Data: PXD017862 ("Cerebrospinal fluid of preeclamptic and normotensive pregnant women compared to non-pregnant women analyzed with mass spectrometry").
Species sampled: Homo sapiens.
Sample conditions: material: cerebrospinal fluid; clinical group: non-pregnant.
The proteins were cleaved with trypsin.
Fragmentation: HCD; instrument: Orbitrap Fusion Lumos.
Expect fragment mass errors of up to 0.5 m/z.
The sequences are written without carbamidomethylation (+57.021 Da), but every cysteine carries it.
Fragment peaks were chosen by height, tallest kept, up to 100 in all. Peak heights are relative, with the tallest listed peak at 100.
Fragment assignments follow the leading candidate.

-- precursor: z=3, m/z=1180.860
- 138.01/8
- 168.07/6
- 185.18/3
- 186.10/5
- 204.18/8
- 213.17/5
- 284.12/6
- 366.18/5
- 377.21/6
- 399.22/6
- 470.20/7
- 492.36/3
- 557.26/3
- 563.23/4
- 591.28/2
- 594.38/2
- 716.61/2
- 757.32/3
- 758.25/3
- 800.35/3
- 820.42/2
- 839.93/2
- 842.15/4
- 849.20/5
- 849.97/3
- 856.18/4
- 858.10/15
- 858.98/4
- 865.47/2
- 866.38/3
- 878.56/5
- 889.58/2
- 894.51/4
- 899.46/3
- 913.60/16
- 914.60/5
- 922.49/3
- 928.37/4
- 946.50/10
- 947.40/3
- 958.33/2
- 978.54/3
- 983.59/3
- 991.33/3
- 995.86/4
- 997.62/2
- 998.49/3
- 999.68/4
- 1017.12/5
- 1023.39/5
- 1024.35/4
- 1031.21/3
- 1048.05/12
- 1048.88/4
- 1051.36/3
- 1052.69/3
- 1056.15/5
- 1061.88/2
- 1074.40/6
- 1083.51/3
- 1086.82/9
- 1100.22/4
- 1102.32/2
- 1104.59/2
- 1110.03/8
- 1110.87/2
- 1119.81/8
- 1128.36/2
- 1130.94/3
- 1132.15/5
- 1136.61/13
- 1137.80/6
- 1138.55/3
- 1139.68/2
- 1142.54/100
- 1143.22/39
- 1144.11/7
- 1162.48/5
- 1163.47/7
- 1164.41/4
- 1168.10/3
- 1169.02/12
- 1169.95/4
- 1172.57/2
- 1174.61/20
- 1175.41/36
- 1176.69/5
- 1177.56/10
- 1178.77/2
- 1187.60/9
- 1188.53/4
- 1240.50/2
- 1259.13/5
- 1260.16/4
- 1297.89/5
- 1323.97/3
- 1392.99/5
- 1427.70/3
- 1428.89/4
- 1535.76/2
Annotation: {"y3 +TEK": 377.21, "y4 +D": 492.36, "y5 +A": 563.23, "y8 +PTK": 889.58, "y9 +G": 946.50, "y11 +IQ": 1187.60, "y16^2": 858.10, "y25^2": 1259.13, "y28^2 +AHE": 1427.70, "y30^2 +SE": 1535.76, "y31^3 +A": 1048.05, "y33^3 +AD": 1110.03, "y34^3 +P": 1142.54, "b2 +DP": 213.17, "b3 +A": 284.12, "b4 +D": 399.22, "b5 +A": 470.20, "b6 +S": 557.26, "b8 +EA": 757.32, "b10 +HE": 1023.39, "b19^2": 913.60, "a2": 185.18, "b23^2 or y22-18^2": 1119.81, "y34-17^3 or y34-18^3": 1136.61, "p-18^3": 1174.61, "y9 iso1": 947.40, "y11 iso1": 1188.53}
Putative peptide: DPADASEAHESSSRGEAGAPGEEDIQGPTKADTEK picked at isotope +1
P(correct): 90%
Molecular formula: C142H223N43O63 | Theoretical neutral mass: 3538.5568 Da | Source protein: Secretogranin-1 (CHGB, P05060) | Protein's organism: Homo sapiens | Precursor neutral mass: 3539.558 Da (M+1 peak) | Residues the ladder does not order: H9-E10, S11-A19, P20-D24, I25-Q26, P28-K30, T33-K35